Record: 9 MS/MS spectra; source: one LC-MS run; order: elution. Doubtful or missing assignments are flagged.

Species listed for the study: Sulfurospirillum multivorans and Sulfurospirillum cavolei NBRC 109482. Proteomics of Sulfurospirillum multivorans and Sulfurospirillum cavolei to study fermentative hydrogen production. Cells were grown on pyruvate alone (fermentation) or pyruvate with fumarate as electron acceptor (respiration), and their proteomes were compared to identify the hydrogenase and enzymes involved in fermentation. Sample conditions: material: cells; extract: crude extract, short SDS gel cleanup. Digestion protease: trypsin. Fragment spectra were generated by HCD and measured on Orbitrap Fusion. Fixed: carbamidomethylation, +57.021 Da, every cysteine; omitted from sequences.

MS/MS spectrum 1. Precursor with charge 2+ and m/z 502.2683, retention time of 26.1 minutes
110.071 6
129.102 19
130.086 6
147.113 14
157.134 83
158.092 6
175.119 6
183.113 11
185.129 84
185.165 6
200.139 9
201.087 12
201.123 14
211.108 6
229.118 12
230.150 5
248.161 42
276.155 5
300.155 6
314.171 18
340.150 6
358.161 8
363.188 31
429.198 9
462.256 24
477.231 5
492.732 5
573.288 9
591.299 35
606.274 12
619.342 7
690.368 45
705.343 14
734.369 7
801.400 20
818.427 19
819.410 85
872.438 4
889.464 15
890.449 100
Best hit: IAEVEVDTK
Conf.: near certain, 99%
Not ruled out: -
Precursor error: -1.3 ppm | Cleavages seen: 8 of 8 | Source protein: Aldehyde oxidoreductase (SMUL_2101, A0AA86AMD8) | Location: 772-780
Assignments: y1-H2O at 129.102 | y1-NH3 at 130.086 | y1 at 147.113 | a2 at 157.134 | b2 at 185.129 | int. AE at 201.087 | int. EV-CO at 201.123 | int. EV-H2O at 211.108 | int. EV at 229.118 | y2-H2O at 230.150 | y2 at 248.161 | int. AEV at 300.155 | b3 at 314.171 | int. EVE-H2O at 340.150 | int. EVE at 358.161 | y3 at 363.188 | int. AEVE at 429.198 | y4 at 462.256 | y5-H2O at 573.288 | y5 at 591.299 | y6 at 690.368 | y7-H2O at 801.400 | y7 at 819.410 | y8-H2O at 872.438 | y8 at 890.449

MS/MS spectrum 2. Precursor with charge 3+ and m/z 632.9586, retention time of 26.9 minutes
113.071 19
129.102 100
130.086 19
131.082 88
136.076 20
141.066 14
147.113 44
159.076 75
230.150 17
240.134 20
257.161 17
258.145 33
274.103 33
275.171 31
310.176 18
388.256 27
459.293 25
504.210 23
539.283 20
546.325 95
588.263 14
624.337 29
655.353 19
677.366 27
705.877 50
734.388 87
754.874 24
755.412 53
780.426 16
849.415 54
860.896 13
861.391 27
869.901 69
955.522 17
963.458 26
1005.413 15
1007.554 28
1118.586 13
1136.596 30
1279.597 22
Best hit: GTN[+0.9840]DTKGASTNDGMSALQK
Conf.: near certain, 98%
Not ruled out: -
Precursor error: +0.5 ppm | Cleavages seen: 13 of 18 | Source protein: Peptidoglycan-associated lipoprotein (pal, A0AA86ALS5) | Location: 31-49
Assignments: y1-H2O at 129.102 | y1-NH3 at 130.086 | a2 at 131.082 | b2-H2O at 141.066 | y1 at 147.113 | b2 at 159.076 | y4++ at 230.150 | y2-H2O at 257.161 | y2-NH3 at 258.145 | b3 at 274.103 | y2 at 275.171 | y3 at 388.256 | y4 at 459.293 | y5 at 546.325 | y6 at 677.366 | y7 at 734.388 | y15++ at 754.874 | y8 at 849.415 | y17-H2O++ at 860.896 | y17-NH3++ at 861.391 | y17++ at 869.901 | y9 at 963.458 | y13 at 1279.597

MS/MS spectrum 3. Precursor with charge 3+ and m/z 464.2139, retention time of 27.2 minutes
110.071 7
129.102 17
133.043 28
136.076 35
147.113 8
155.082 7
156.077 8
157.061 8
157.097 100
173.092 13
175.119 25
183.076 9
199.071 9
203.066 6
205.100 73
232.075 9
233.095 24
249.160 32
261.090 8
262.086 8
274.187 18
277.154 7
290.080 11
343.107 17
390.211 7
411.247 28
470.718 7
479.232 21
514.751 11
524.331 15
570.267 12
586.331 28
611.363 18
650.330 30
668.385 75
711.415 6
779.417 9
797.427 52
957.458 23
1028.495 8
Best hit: TMEACEGSLHVR picked at isotope +1
Conf.: near certain, 99%
Not ruled out: -
Cleavages seen: 10 of 11 | Source protein: 4-hydroxy-4-methyl-2-oxoglutarate aldolase (rraA, A0AA86AMS2) | Location: 118-129
Assignments: Imm-H at 110.071 | Imm-C(cam) at 133.043 | y1 at 175.119 | a2 at 205.100 | int. AC at 232.075 | b2 at 233.095 | int. ME at 261.090 | int. CE-CO at 262.086 | y2 at 274.187 | int. CE at 290.080 | y7-H2O++ at 390.211 | y3 at 411.247 | y8-NH3++ at 470.718 | y8++ at 479.232 | y9++ at 514.751 | y4 at 524.331 | y10-H2O++ at 570.267 | y5 at 611.363 | y6 at 668.385 | y7-H2O at 779.417 | y7 at 797.427 | y8 at 957.458 | y9 at 1028.495

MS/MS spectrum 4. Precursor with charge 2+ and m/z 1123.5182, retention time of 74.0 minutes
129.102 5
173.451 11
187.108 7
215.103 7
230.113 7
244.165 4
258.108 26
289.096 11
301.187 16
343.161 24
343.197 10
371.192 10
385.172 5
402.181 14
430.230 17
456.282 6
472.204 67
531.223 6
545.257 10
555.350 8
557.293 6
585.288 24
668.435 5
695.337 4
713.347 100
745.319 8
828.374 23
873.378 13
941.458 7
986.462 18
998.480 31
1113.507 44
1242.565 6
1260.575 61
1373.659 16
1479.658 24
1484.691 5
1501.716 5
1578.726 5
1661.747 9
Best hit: DVQEICQIFN[+0.9840]GIDPADEGPK
Conf.: near certain, 99%
Not ruled out: -
Precursor error: +0.4 ppm | Cleavages seen: 16 of 19 | Source protein: Fumarate reductase flavoprotein subunit (frdA, A0AA86AJI6) | Location: 344-363
Assignments: y1-H2O at 129.102 | a2 at 187.108 | b2 at 215.103 | int. QE-CO at 230.113 | y2 at 244.165 | int. QE at 258.108 | int. CQ at 289.096 | y3 at 301.187 | b3 at 343.161 | int. QEI at 371.192 | int. ICQ at 402.181 | y4 at 430.230 | b4 at 472.204 | int. QEIC at 531.223 | y5 at 545.257 | a5 at 557.293 | b5 at 585.288 | y7-H2O at 695.337 | y7 at 713.347 | b6 at 745.319 | y8 at 828.374 | b7 at 873.378 | y9 at 941.458 | b8 at 986.462 | y10 at 998.480 | y11 at 1113.507 | y12-H2O at 1242.565 | y12 at 1260.575 | y13 at 1373.659 | y14-NH3 at 1484.691 | y14 at 1501.716 | y15 at 1661.747

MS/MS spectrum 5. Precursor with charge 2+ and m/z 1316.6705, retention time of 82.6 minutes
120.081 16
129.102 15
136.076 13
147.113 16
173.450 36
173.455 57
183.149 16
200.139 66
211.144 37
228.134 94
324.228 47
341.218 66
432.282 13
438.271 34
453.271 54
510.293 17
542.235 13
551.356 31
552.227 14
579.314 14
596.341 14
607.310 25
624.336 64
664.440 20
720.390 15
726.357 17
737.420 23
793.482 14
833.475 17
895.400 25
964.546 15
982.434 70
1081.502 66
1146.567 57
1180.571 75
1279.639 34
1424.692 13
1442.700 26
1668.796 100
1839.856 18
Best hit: AFGHEALQSEESIIEGVIASNSTLK picked at isotope +2
Conf.: toss-up, 60%
Not ruled out: -
Assignments: Imm-F at 120.081 | y1-H2O at 129.102 | y1 at 147.113 | b5 at 542.235 | y7 at 720.390 | b7 at 726.357 | y8 at 833.475

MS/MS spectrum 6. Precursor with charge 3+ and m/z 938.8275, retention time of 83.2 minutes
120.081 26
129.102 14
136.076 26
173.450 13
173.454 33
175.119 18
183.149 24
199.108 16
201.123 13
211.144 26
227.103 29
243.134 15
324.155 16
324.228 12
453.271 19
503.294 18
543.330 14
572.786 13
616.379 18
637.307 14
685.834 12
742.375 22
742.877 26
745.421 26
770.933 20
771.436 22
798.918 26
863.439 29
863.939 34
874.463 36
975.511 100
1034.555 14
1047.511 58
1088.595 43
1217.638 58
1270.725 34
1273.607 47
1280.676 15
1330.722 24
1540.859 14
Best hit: KREEVEFEPEPLLEITEEINTIR picked at isotope +1
Conf.: near certain, 99%
Not ruled out: -
Cleavages seen: 13 of 22 | Source protein: Campylobacter invasion antigen D C-terminal domain-containing protein (SMUL_2154, A0AA86E341) | Location: 31-53
Assignments: Imm-F at 120.081 | y1 at 175.119 | int. PL-CO at 183.149 | int. EP-CO at 199.108 | int. PL at 211.144 | int. EP at 227.103 | int. LE at 243.134 | int. PEP at 324.155 | int. PLL at 324.228 | int. EPLL at 453.271 | y4 at 503.294 | b9++ at 572.786 | y5 at 616.379 | b10++ at 637.307 | b11++ at 685.834 | b12++ at 742.375 | b12++ iso1 at 742.877 | y6 at 745.421 | y13++ at 770.933 | y13++ iso1 at 771.436 | b13++ at 798.918 | b14++ at 863.439 | b14++ iso1 at 863.939 | y7 at 874.463 | y8 at 975.511 | b8 at 1047.511 | y9 at 1088.595 | y10 at 1217.638 | b10 at 1273.607 | y11 at 1330.722 | y13 at 1540.859

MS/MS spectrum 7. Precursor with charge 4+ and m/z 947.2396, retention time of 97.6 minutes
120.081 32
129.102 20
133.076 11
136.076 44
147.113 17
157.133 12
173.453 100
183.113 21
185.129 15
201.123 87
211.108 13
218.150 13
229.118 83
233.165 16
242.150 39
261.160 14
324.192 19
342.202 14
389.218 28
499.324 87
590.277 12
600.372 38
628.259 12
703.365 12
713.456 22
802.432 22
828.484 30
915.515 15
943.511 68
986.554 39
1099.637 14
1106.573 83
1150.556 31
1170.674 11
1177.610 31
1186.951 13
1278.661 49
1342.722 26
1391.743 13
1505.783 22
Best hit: EVIQSSYEEIVKDLEKEN[+0.9840]LFITAYDDLTPALAK
Conf.: toss-up, 40%
Not ruled out: EVIQSSYEEIVKDLEKENLFITAYDDLTPALAK picked at isotope +1 - long shot, 30%; EVIQ[+0.9840]SSYEEIVKDLEKENLFITAYDDLTPALAK - long shot, 5%
Assignments for the first candidate: Imm-F at 120.081 | y1-H2O at 129.102 | Imm-Y at 136.076 | y1 at 147.113 | int. AL-CO at 157.133 | int. AL at 185.129 | a2 at 201.123 | b2-H2O at 211.108 | y2 at 218.150 | b2 at 229.118 | int. LF-CO at 233.165 | int. IQ at 242.150 | int. LF at 261.160 | b3-H2O at 324.192 | b3 at 342.202 | y5 at 499.324 | y6 at 600.372 | b12++ at 703.365 | y7 at 713.456 | y8 at 828.484 | y9 at 943.511 | y10 at 1106.573 | y11 at 1177.610 | y12 at 1278.661 | y13 at 1391.743

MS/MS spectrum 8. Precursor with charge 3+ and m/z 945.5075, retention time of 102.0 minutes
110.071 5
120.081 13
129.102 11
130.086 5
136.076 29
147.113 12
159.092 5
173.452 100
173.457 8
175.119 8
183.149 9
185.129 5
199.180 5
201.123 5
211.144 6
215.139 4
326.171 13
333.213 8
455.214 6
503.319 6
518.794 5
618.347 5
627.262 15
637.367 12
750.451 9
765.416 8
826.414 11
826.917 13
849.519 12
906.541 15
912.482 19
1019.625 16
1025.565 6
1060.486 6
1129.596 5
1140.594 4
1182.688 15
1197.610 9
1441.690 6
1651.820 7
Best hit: TTLAHLLVGLYPLDEGDIFFDGISVK picked at isotope +1
Conf.: near certain, 98%
Not ruled out: -
Cleavages seen: 16 of 25 | Source protein: Lipid A export ATP-binding/permease protein MsbA (msbA, A0AA86AKR3) | Location: 396-421
Assignments: Imm-H at 110.071 | Imm-F at 120.081 | y1-H2O at 129.102 | y1-NH3 at 130.086 | Imm-Y at 136.076 | y1 at 147.113 | int. PL-CO at 183.149 | int. LA at 185.129 | int. IS at 201.123 | int. PL at 211.144 | y4-NH3++ at 215.139 | int. PLD at 326.171 | y3 at 333.213 | int. PLDE at 455.214 | y5 at 503.319 | y6 at 618.347 | int. PLDEGD at 627.262 | b6 at 637.367 | b7 at 750.451 | y7 at 765.416 | y15++ at 826.414 | y15++ iso1 at 826.917 | b8 at 849.519 | b9 at 906.541 | y8 at 912.482 | b10 at 1019.625 | y9 at 1025.565 | y10 at 1140.594 | b11 at 1182.688 | y11 at 1197.610 | y13 at 1441.690 | y15 at 1651.820

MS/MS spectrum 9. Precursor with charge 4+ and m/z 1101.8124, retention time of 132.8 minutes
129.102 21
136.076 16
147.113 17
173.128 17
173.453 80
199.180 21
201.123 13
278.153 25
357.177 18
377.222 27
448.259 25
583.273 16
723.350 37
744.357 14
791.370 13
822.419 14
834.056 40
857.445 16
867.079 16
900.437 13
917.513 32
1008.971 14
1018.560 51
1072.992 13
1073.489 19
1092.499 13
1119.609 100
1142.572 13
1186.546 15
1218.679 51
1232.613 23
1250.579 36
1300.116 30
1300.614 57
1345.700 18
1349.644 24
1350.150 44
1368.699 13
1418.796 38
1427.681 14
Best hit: IYDDVEERYEGEKFLEELNQVVSSISLVTTDLQIAVMK picked at isotope +1
Conf.: very likely, 90%
Not ruled out: -
Cleavages seen: 14 of 37
Assignments: y1-H2O at 129.102 | Imm-Y at 136.076 | y1 at 147.113 | int. SI-CO at 173.128 | int. SI at 201.123 | y2 at 278.153 | int. ELN at 357.177 | y3 at 377.222 | y4 at 448.259 | b19+++ at 791.370 | b20+++ at 834.056 | b21+++ at 867.079 | y8 at 917.513 | y9 at 1018.560 | b17++ at 1072.992 | b17++ iso1 at 1073.489 | y10 at 1119.609 | b19++ at 1186.546 | y11 at 1218.679 | b20++ at 1250.579 | b21++ at 1300.116 | b21++ iso1 at 1300.614 | b22++ at 1349.644 | b22++ iso1 at 1350.150 | y13 at 1418.796 | b24-H2O++ at 1427.681